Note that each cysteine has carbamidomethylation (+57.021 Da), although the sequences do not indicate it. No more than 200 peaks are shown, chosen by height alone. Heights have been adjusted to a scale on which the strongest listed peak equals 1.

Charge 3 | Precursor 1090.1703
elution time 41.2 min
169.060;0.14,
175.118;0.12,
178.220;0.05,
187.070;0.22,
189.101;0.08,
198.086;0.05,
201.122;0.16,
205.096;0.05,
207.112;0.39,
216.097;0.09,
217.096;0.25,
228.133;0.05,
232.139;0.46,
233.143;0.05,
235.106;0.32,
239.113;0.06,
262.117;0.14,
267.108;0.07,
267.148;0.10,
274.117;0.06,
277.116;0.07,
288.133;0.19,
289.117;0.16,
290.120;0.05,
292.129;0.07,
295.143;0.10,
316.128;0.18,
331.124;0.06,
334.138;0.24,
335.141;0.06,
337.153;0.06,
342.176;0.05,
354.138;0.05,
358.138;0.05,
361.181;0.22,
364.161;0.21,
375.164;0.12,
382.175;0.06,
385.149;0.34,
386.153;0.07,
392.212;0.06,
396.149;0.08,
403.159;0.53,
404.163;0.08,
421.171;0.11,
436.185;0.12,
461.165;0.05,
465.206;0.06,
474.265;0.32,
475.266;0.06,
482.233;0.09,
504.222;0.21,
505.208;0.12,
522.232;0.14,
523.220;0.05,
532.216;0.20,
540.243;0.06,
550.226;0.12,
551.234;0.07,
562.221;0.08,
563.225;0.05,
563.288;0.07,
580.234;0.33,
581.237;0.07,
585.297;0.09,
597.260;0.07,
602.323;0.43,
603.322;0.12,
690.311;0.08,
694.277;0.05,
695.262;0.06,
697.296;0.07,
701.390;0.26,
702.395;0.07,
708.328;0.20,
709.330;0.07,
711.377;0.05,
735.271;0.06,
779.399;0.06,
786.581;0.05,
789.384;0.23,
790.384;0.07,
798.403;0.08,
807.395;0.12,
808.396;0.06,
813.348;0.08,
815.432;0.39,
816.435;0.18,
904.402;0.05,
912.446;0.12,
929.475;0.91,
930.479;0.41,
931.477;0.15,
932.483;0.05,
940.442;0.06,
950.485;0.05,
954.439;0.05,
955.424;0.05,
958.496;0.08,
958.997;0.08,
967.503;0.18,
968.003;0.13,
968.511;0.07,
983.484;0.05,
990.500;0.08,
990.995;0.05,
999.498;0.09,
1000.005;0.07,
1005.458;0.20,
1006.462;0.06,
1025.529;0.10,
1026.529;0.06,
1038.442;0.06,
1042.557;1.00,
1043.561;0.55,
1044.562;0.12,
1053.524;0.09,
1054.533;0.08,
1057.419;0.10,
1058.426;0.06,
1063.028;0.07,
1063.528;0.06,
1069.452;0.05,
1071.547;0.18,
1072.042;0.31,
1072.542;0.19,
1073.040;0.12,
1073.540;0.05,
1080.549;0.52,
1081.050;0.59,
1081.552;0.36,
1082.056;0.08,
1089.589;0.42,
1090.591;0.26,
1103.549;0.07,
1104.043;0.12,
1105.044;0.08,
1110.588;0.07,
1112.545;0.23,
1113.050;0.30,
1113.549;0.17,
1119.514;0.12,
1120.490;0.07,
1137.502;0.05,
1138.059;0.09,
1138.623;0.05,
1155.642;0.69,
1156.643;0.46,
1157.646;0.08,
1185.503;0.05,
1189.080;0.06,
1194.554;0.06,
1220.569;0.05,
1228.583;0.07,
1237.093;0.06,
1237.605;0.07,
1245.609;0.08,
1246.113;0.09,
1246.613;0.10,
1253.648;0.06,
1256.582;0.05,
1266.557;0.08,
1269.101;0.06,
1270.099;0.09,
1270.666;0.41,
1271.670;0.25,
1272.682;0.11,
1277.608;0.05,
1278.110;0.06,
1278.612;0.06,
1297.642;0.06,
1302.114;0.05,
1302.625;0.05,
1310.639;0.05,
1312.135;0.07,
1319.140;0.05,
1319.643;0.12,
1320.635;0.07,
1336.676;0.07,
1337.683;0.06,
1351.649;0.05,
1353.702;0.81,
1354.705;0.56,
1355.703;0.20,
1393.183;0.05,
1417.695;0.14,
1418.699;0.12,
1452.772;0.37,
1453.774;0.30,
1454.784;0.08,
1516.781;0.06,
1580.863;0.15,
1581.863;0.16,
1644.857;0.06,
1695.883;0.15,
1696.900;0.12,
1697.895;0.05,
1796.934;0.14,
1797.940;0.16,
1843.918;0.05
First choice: EGFSFFNTDPEHTDKVM[Oxidation]DILNNVQLEGR, 99%
Bonds covered: 20 of 27; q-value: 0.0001; From protein: RNA helicase (Fjoh_2402, A5FH88); Location: 502-529; Species: Flavobacterium johnsoniae; Stretches of unproven order: E1-G2, N7-D9, P10-E11, H12-D14
Identified fragments:
169.06,b(2)-H2O
175.12,y(1)
187.07,b(2)
198.09,NT-H2O internal
205.10,GF internal
207.11,FS-CO internal
216.10,NT internal
217.10,FS-H2O internal
228.13,LN internal
232.14,y(2)
233.14,y(2) iso1
235.11,FS internal
239.11,HT internal
262.12,FN internal
267.11,EH internal
267.15,FF-CO internal
274.12,GFS-H2O internal
292.13,GFS internal
295.14,FF internal
316.13,b(3)-H2O
331.12,NTD internal
334.14,b(3)
335.14,b(3) iso1
342.18,LNN internal
354.14,HTD internal
361.18,y(3)
364.16,PEH internal
382.18,FSF internal
403.16,b(4)-H2O
404.16,b(4)-H2O iso1
421.17,b(4)
465.21,PEHT internal
474.27,y(4)
475.27,y(4) iso1
482.23,HTDK internal
550.23,b(5)-H2O
551.23,b(5)-H2O iso1
580.23,PEHTD internal
581.24,PEHTD internal iso1
585.30,y(5)-NH3
602.32,y(5)
603.32,y(5) iso1
697.30,b(6)-H2O
701.39,y(6)
702.40,y(6) iso1
708.33,PEHTDK internal
709.33,PEHTDK internal iso1
798.40,y(7)-NH3
815.43,y(7)
816.44,y(7) iso1
912.45,y(8)-NH3
929.48,y(8)
930.48,y(8) iso1
931.48,y(8) iso2
932.48,y(8) iso3
967.50,y(17)-CH4SO++
968.00,y(17)-CH4SO++ iso1
968.51,y(17)-CH4SO++ iso2
990.50,y(17)-H2O++
991.00,y(17)-H2O++ iso1
999.50,y(17)++
1000.01,y(17)++ iso1
1025.53,y(9)-NH3
1026.53,y(9)-NH3 iso1
1042.56,y(9)
1043.56,y(9) iso1
1044.56,y(9) iso2
1080.55,y(19)-CH4SO++
1081.05,y(19)-CH4SO++ iso1
1081.55,y(19)-CH4SO++ iso2
1082.06,y(19)-CH4SO++ iso3
1103.55,y(19)-H2O++
1104.04,y(19)-NH3++
1112.55,y(19)++
1113.05,y(19)++ iso1
1113.55,y(19)++ iso2
1138.62,y(10)-NH3
1155.64,y(10)
1156.64,y(10) iso1
1157.65,y(10) iso2
1245.61,y(22)-CH4SO++
1246.11,y(22)-CH4SO++ iso1
1246.61,y(22)-CH4SO++ iso2
1253.65,y(11)-NH3
1269.10,y(22)-NH3++
1270.67,y(11)
1271.67,y(11) iso1
1272.68,y(11) iso2
1277.61,y(22)++
1278.11,y(22)++ iso1
1278.61,y(22)++ iso2
1353.70,y(12)-CH4SO
1354.71,y(12)-CH4SO iso1
1355.70,y(12)-CH4SO iso2
1417.70,y(12)
1418.70,y(12) iso1
1452.77,y(13)-CH4SO
1453.77,y(13)-CH4SO iso1
1454.78,y(13)-CH4SO iso2
1516.78,y(13)
1580.86,y(14)-CH4SO
1581.86,y(14)-CH4SO iso1
1644.86,y(14)
1695.88,y(15)-CH4SO
1696.90,y(15)-CH4SO iso1
1697.90,y(15)-CH4SO iso2
1796.93,y(16)-CH4SO
1797.94,y(16)-CH4SO iso1
1843.92,y(16)-NH3

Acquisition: Organism(s): Flavobacterium johnsoniae UW101. Sample conditions: strain: UW101; material: soluble fraction; extract: SDS-PAGE gel bands, trypsin digest. Enzyme: trypsin. The mass spectrometer used for acquisition was Orbitrap Fusion Lumos.